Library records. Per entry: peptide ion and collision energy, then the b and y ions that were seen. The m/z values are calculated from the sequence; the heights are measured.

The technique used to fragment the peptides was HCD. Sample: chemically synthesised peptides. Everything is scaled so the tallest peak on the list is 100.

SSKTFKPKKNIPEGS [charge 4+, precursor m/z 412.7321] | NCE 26
(106.0499 59) [y1+]
(163.0713 29) [y2+]
(175.0713 7) [b2+]
(292.1139 1) [y3+]
(303.1663 4) [b3+]
(340.1923 4) [b6++]
(344.8782 2) [b9+++]
(382.8925 2) [b10+++]
(388.7187 1) [b7++]
(389.1667 4) [y4+]
(420.5872 21) [b11+++]
(449.2540 1) [y12+++]
(452.7662 2) [b8++]
(452.9381 19) [b12+++]
(485.2718 3) [y9++]
(491.9523 1) [y13+++]
(495.9523 74) [b13+++]
(514.9595 100) [b14+++]
(516.8137 1) [b9++]
(520.9630 10) [y14+++]
(551.2824 4) [b5+]
(573.8351 2) [b10++]
(622.8535 1) [y11++]
(630.3771 22) [b11++]
(673.3774 1) [y12++]
(679.3774 3) [b6+]

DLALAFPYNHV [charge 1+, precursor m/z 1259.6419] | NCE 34
(229.1183 6) [b2+]
(255.1452 30) [y2+]
(300.1554 28) [b3+]
(369.1881 24) [y3+]
(413.2395 19) [b4+]
(484.2766 18) [b5+]
(532.2514 5) [y4+]
(629.3042 100) [y5+]
(631.3450 8) [b6+]
(728.3978 1) [b7+]
(776.3726 23) [y6+]
(847.4097 7) [y7+]
(891.4611 1) [b8+]
(960.4938 3) [y8+]
(1005.5040 1) [b9+]
(1031.5309 1) [y9+]
(1142.5629 4) [b10+]
(1144.6150 1) [y10+]

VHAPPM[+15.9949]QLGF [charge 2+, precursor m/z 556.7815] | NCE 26
(166.0863 27) [y1+]
(223.1077 37) [y2+]
(237.1346 9) [b2+]
(251.6423 3) [b5++]
(308.1717 13) [b3+]
(325.1600 23) [b6++]
(336.1918 14) [y3+]
(389.1892 100) [b7++]
(405.2245 2) [b4+]
(445.7313 38) [b8++]
(464.2504 6) [y4+]
(474.2420 27) [b9++]
(502.2773 3) [b5+]
(611.2858 1) [y5+]
(649.3126 29) [b6+]
(708.3385 5) [y6+]
(777.3712 80) [b7+]
(805.3913 9) [y7+]
(876.4284 4) [y8+]
(890.4553 34) [b8+]
(947.4767 18) [b9+]

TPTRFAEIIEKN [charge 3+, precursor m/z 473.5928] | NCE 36
(133.0608 85) [y1+]
(199.1077 28) [b2+]
(261.1557 100) [y2+]
(390.1983 33) [y3+]
(503.2824 29) [y4+]
(803.4046 97) [b7+]
(816.4462 27) [y7+]
(916.4887 29) [b8+]

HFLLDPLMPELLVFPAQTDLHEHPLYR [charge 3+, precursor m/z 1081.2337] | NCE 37
(175.1190 18) [y1+]
(285.1346 96) [b2+]
(398.2187 33) [b3+]
(484.2571 4) [b8++]
(511.3027 11) [b4+]
(548.3191 63) [y4+]
(626.3297 79) [b5+]
(685.3780 66) [y5+]
(723.3824 7) [b6+]
(788.8970 21) [y13++]
(814.4206 25) [y6+]
(836.4665 50) [b7+]
(862.4312 7) [y14++]
(951.4796 22) [y7+]
(967.5070 100) [b8+]
(968.5074 54) [y16++]
(981.5315 5) [b17++]
(1064.5597 45) [b9+]
(1064.5636 45) [y8+]
(1179.5906 14) [y9+]
(1193.6023 29) [b10+]
(1280.6382 14) [y10+]
(1306.6864 22) [b11+]
(1308.6858 5) [y22++]
(1408.6968 5) [y11+]
(1419.7705 11) [b12+]
(1479.7339 17) [y12+]
(1576.7866 75) [y13+]
(1723.8551 31) [y14+]
(1822.9235 15) [y15+]

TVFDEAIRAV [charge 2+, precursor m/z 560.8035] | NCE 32
(118.0863 1) [y1+]
(189.1234 1) [y2+]
(201.1234 30) [b2+]
(345.2245 7) [y3+]
(348.1918 1) [b3+]
(458.3085 8) [y4+]
(460.7455 1) [y8++]
(529.3456 16) [y5+]
(658.3882 31) [y6+]
(773.4152 35) [y7+]
(920.4836 100) [y8+]
(932.4836 1) [b8+]
(1003.5208 1) [b9+]
(1019.5520 1) [y9+]

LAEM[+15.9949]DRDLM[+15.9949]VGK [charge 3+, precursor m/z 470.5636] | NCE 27
(147.1128 9) [y1+]
(185.1284 15) [b2+]
(204.1343 8) [y2+]
(303.2027 3) [y3+]
(314.1711 1) [b3+]
(417.7287 4) [y7++]
(450.2381 1) [y4+]
(475.2422 11) [y8++]
(548.7599 10) [y9++]
(563.3221 2) [y5+]
(613.2812 59) [y10++]
(648.7997 100) [y11++]
(678.3491 1) [y6+]
(949.4772 2) [y8+]

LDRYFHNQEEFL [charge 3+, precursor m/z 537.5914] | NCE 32
(132.1019 47) [y1+]
(279.1703 12) [y2+]
(385.2194 3) [b3+]
(416.7086 7) [b6++]
(473.7301 21) [b7++]
(537.7594 38) [b8++]
(548.2827 4) [b4+]
(602.2807 66) [b9++]
(666.8020 100) [b10++]
(695.3511 9) [b5+]
(740.3362 10) [b11++]
(832.4100 23) [b6+]
(946.4530 11) [b7+]
(1074.5116 2) [b8+]
(1332.5967 3) [b10+]

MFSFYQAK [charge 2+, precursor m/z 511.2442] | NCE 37
(147.1128 24) [y1+]
(218.1499 55) [y2+]
(279.1162 27) [b2+]
(346.2085 46) [y3+]
(366.1482 11) [b3+]
(509.2718 75) [y4+]
(656.3402 33) [y5+]
(743.3723 100) [y6+]
(890.4407 28) [y7+]

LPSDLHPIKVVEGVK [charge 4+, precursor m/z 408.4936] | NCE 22
(147.1128 1) [y1+]
(211.1441 2) [b2+]
(266.1605 1) [y5++]
(303.2027 1) [y3+]
(315.6947 1) [y6++]
(323.5428 3) [y9+++]
(332.1767 2) [b6++]
(406.9238 7) [y11+++]
(413.2031 3) [b4+]
(432.2453 1) [y4+]
(474.2768 11) [y13+++]
(484.8106 10) [y9++]
(501.2926 1) [b9++]
(506.6277 100) [y14+++]
(531.3137 2) [y5+]
(553.3400 1) [y10++]
(609.8821 2) [y11++]
(630.3821 1) [y6+]
(663.3461 1) [b6+]
(667.3956 4) [y12++]
(710.9116 8) [y13++]
(758.4771 2) [y7+]
(968.6139 1) [y9+]